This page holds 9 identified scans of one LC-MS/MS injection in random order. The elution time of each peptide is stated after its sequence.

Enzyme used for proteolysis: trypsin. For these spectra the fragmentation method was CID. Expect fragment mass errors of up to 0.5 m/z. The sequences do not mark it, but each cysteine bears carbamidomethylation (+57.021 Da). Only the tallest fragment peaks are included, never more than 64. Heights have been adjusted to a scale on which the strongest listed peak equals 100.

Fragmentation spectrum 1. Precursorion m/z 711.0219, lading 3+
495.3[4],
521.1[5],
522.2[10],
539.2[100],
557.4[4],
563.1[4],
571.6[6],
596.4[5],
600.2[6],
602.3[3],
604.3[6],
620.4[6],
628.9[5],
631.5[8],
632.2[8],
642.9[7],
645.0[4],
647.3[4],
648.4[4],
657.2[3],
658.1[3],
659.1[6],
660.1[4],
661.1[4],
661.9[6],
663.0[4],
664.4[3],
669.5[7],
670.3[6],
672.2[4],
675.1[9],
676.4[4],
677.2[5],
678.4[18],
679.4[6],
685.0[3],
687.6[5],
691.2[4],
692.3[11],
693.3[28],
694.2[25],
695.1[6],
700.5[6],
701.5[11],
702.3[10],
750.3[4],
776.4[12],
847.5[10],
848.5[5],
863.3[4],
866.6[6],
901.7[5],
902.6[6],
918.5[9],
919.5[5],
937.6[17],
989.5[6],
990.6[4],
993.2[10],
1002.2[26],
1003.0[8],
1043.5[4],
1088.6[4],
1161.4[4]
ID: KEAAEGQEAEVAAAATEEAKK
Posterior probability: 99%
Fragment matches: 495.3 (y10++), 522.2 (b10++), 604.3 (y5), 645.0 (y13++), 678.4 (b14++), 776.4 (y7), 847.5 (y8), 848.5 (y8 isotope), 918.5 (y9), 919.5 (y9 isotope), 937.6 (y19++), 989.5 (y10), 990.6 (y10 isotope), 993.2 (b20++ or y20-H2O++), 1002.2 (y20++), 1043.5 (b10), 1088.6 (y11)
Retention time: 34.5 min

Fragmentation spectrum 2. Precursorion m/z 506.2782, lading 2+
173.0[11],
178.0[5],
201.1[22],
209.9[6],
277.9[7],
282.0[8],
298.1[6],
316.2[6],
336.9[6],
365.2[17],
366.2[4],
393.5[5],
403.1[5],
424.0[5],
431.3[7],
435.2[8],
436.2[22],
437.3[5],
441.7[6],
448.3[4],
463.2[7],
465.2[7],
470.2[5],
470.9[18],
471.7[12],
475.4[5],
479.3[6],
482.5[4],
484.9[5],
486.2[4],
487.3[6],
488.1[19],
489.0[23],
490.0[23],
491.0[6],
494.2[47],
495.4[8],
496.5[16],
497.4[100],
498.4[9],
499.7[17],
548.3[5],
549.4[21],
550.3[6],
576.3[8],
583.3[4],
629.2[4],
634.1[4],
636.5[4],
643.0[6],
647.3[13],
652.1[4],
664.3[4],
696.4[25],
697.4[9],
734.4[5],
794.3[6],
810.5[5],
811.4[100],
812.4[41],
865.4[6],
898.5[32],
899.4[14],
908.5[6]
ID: LSDFLAFAK
Posterior probability: 99%
Fragment matches: 173.0 (a2), 201.1 (b2), 298.1 (b3-H2O), 316.2 (b3), 365.2 (y3), 366.2 (y3 isotope), 435.2 (a4), 436.2 (y4), 437.3 (y4 isotope), 463.2 (b4), 497.4 (precursor-H2O++), 549.4 (y5), 550.3 (y5 isotope), 576.3 (b5), 629.2 (b6-H2O), 647.3 (b6), 696.4 (y6), 697.4 (y6 isotope), 811.4 (y7), 812.4 (y7 isotope), 865.4 (b8), 898.5 (y8), 899.4 (y8 isotope)
Retention time: 61.5 min

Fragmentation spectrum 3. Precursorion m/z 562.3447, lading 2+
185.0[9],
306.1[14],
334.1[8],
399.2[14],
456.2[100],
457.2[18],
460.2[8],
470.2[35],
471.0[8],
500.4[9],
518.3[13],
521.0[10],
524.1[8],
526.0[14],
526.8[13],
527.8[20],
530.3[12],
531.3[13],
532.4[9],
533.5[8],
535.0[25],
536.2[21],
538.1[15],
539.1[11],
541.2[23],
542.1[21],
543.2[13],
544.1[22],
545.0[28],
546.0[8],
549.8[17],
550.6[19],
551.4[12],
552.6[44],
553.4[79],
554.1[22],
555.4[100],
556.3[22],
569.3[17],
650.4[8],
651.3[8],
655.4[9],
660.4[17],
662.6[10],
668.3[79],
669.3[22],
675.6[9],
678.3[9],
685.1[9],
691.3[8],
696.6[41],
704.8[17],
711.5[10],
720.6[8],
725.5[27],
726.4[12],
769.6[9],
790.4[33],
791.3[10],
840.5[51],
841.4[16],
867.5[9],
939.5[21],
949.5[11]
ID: ALVDGIVPAIR
Posterior probability: 99%
Fragment matches: 185.0 (b2), 399.2 (b4), 456.2 (y4 or b5), 470.2 (y9++), 526.8 (y10++), 553.4 (precursor-H2O++), 555.4 (y5), 556.3 (y5 isotope), 569.3 (b6), 668.3 (y6 or b7), 725.5 (y7), 726.4 (y7 isotope), 840.5 (y8), 841.4 (y8 isotope), 939.5 (y9), 949.5 (b10)
Retention time: 60.6 min

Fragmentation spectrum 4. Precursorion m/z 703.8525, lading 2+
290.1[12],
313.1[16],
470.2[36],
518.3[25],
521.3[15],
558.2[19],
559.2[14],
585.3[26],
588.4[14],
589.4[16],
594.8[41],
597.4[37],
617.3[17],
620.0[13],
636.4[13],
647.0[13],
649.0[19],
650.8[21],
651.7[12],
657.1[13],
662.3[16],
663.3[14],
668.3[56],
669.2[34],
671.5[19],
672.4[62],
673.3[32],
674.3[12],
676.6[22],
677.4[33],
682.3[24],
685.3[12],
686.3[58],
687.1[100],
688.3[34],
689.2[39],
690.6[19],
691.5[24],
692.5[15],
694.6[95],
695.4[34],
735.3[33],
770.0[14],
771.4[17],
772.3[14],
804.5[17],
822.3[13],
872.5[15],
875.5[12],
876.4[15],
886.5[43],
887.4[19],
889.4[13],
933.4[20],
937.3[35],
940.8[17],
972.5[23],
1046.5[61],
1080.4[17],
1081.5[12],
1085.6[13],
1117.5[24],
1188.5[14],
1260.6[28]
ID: AFAACDVSDPLLK
Posterior probability: 99%
Fragment matches: 290.1 (b3), 470.2 (y4), 521.3 (b5), 585.3 (y5), 594.8 (y11++), 668.3 (y12++), 672.4 (y6), 673.3 (y6 isotope), 694.6 (precursor-H2O++), 735.3 (b7), 771.4 (y7), 822.3 (b8), 886.5 (y8), 887.4 (y8 isotope), 937.3 (b9), 1046.5 (y9), 1117.5 (y10), 1188.5 (y11), 1260.6 (b12)
Retention time: 56.5 min

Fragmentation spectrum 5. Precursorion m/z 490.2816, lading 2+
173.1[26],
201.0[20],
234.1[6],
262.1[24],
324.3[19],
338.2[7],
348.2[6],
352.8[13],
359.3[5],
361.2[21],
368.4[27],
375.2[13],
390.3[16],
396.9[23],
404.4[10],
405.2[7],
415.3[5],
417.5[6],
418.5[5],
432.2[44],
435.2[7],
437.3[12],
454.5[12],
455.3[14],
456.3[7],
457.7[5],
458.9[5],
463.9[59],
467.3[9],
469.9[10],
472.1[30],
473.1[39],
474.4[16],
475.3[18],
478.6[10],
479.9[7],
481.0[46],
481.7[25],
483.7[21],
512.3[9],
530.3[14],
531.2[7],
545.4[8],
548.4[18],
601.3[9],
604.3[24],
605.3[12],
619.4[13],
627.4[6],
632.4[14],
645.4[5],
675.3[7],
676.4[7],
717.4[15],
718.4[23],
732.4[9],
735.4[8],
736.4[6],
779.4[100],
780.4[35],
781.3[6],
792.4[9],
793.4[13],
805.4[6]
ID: SIFSLAVSR
Posterior probability: 99%
Fragment matches: 173.1 (a2), 201.0 (b2), 262.1 (y2), 348.2 (b3), 361.2 (y3), 390.3 (y7++), 432.2 (y4), 435.2 (b4), 481.0 (precursor-H2O++), 530.3 (b5-H2O), 545.4 (y5), 548.4 (b5), 601.3 (b6-H2O), 619.4 (b6), 632.4 (y6), 718.4 (b7), 779.4 (y7), 780.4 (y7 isotope), 805.4 (b8)
Retention time: 55.8 min

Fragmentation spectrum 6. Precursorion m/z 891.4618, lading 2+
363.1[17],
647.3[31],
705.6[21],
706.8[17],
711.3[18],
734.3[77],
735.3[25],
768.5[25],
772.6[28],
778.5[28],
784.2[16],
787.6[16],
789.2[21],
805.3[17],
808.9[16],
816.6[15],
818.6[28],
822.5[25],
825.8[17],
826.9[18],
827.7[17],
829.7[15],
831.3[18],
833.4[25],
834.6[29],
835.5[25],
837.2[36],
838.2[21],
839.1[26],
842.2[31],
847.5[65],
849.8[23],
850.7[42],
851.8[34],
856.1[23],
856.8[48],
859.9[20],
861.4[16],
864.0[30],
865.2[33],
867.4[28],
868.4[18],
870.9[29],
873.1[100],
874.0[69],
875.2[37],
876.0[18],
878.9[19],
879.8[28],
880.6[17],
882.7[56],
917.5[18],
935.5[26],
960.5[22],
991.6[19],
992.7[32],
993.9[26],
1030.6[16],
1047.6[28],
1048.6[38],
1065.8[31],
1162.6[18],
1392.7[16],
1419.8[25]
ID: LLYTEDSLISNAVSEK
Posterior probability: 99%
Fragment matches: 363.1 (y3), 647.3 (y6), 734.3 (y7), 735.3 (b6), 778.5 (y14++), 822.5 (b7), 847.5 (y8), 882.7 (precursor-H2O++), 917.5 (b8-H2O), 935.5 (b8), 960.5 (y9), 1030.6 (b9-H2O or y10-NH3), 1047.6 (y10), 1048.6 (b9), 1162.6 (y11), 1392.7 (y13), 1419.8 (b13)
Retention time: 63.6 min

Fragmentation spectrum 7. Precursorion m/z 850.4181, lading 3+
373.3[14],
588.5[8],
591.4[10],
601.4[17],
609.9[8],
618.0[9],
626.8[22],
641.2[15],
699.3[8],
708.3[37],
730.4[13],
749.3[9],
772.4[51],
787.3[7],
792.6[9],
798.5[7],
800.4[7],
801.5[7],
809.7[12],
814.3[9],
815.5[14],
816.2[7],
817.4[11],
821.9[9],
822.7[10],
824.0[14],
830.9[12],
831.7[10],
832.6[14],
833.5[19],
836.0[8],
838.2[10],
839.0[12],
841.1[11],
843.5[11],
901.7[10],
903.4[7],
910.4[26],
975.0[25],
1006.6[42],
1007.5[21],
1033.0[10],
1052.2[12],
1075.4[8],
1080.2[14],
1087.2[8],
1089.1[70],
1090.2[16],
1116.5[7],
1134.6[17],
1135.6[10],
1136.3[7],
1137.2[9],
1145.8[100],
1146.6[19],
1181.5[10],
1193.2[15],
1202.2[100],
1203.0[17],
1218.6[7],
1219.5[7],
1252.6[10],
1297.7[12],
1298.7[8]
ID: HGPSMMPGGSLEAYQYIEDILLK
Posterior probability: 99%
Fragment matches: 373.3 (y3), 591.4 (b12++), 601.4 (y5), 618.0 (b13-H2O++), 626.8 (b13++), 641.2 (b6), 699.3 (b14-H2O++), 708.3 (b14++), 730.4 (y6), 749.3 (y12++), 772.4 (b15++), 843.5 (y7), 910.4 (b17++), 975.0 (b18++), 1006.6 (y8), 1007.5 (y8 isotope), 1089.1 (b20++), 1116.5 (y9-H2O), 1134.6 (y9), 1135.6 (y9 isotope), 1145.8 (b21++), 1181.5 (b12), 1193.2 (b22-H2O++), 1202.2 (b22++), 1252.6 (b13), 1297.7 (y10), 1298.7 (y10 isotope)
Retention time: 88.4 min

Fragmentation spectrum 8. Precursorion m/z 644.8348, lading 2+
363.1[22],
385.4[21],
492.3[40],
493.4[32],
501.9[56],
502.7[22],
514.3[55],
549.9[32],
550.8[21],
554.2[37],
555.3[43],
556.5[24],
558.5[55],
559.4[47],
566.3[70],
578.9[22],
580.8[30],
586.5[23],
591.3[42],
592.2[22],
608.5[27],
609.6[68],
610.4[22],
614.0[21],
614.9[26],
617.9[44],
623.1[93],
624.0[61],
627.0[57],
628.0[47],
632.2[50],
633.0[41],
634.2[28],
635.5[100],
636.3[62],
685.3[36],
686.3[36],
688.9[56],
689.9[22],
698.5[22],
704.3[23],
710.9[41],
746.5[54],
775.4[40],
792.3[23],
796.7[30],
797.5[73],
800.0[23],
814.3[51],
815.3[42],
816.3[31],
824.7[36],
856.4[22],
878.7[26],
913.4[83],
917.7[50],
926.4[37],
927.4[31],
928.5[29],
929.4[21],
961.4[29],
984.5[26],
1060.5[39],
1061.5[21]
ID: DIVDAALVESEK
Posterior probability: 99%
Fragment matches: 363.1 (y3), 492.3 (y4), 514.3 (b5), 591.3 (y5), 635.5 (precursor-H2O++), 698.5 (b7), 704.3 (y6), 775.4 (y7), 797.5 (b8), 926.4 (b9), 961.4 (y9), 1060.5 (y10), 1061.5 (y10 isotope)
Retention time: 57.3 min

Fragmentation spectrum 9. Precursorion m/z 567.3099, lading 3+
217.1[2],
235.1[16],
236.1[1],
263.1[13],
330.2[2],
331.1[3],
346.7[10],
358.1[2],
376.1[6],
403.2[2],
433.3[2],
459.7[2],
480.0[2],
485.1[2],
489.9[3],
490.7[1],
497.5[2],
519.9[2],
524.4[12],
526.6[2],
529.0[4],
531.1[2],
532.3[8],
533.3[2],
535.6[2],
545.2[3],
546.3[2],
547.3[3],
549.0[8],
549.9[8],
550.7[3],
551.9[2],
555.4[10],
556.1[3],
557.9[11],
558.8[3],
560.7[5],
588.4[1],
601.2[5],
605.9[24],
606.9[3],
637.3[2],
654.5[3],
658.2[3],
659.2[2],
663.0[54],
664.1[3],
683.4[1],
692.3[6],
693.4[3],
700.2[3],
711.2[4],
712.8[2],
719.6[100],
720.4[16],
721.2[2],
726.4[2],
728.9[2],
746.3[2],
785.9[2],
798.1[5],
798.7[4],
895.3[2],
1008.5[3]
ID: DFLNYELIPGILHR
Posterior probability: 99%
Fragment matches: 235.1 (a2), 263.1 (b2), 346.7 (y6++), 358.1 (b3-H2O), 376.1 (b3), 459.7 (y8++), 524.4 (y9++), 605.9 (y10++), 663.0 (y11++), 692.3 (y6), 693.4 (y6 isotope), 719.6 (y12++), 1008.5 (b8)
Retention time: 79.5 min